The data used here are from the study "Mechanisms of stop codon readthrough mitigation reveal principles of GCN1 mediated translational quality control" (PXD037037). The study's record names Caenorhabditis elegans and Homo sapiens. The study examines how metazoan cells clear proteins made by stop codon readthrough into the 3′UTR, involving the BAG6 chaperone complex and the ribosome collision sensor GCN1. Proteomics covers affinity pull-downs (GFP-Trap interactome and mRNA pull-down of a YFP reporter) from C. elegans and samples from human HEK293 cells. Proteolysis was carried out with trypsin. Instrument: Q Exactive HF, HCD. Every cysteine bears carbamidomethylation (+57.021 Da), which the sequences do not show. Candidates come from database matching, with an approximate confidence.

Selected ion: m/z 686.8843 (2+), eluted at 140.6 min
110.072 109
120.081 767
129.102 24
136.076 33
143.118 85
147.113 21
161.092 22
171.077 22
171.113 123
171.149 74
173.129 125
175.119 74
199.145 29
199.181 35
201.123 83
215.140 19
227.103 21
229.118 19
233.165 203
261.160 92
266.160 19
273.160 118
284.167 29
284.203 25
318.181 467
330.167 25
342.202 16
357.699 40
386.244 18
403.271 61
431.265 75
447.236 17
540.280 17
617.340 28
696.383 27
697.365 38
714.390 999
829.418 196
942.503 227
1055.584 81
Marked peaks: 175.119 -> y(1) +R; 617.340 -> y(5); 714.390 -> y(6) +P; 357.699 -> y(6)++; 829.418 -> y(7) +D; 942.503 -> y(8) +I; 1055.584 -> y(9) +I; 171.113 -> b(2) +GL; 318.181 -> b(3) +F; 431.265 -> b(4) +I; 696.383 -> y(6)-H2O; 697.365 -> y(6)-NH3; 143.118 -> a(2); 403.271 -> a(4); 201.123 -> int. ID-CO; 229.118 -> int. ID; 233.165 -> int. LF-CO; 261.160 -> int. LF; 342.202 -> int. IID; 540.280 -> int. PSQNL; 120.081 -> imm. F
Call: GLFIIDPSQNLR
Reliability: secure, 99%
PTMs: none
Elemental formula: C62H101N17O18
Precursor mass error: +2.2 ppm
Intensity explained: 83%
Bond coverage: 7 of 11
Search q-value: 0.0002
Species: Caenorhabditis elegans
Measured neutral mass: 1371.754 Da